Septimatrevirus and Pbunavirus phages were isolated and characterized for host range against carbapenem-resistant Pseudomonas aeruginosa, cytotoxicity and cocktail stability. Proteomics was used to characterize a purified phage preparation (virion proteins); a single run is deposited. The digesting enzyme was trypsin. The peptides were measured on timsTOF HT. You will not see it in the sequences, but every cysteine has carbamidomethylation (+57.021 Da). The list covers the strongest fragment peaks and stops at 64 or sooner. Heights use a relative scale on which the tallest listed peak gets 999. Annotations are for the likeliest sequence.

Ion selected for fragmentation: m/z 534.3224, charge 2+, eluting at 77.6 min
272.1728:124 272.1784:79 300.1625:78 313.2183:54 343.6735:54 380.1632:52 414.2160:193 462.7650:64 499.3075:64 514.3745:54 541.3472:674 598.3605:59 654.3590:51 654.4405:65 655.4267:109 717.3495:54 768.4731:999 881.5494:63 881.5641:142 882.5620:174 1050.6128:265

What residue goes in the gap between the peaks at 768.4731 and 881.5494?
Measured gap 113.0763 versus residue mass 113.0841: a match to leucine or isoleucine (L/I).

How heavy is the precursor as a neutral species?
With 1.00728 as the proton mass, (m/z − 1.00728) × 2 = 1066.630 Da.

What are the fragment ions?
541.35  y(5)
654.44  y(6)
768.47  y(7)
881.55  y(8)
414.22  b(3)
272.18  a(2)

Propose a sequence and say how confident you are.
WINIPGVIR (very strong)

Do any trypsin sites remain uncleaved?
No, none.

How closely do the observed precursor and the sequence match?
The theoretical value, m/z 534.3217, yields a relative error of +1.4 ppm.

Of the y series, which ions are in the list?
y5, y6, y7 and y8.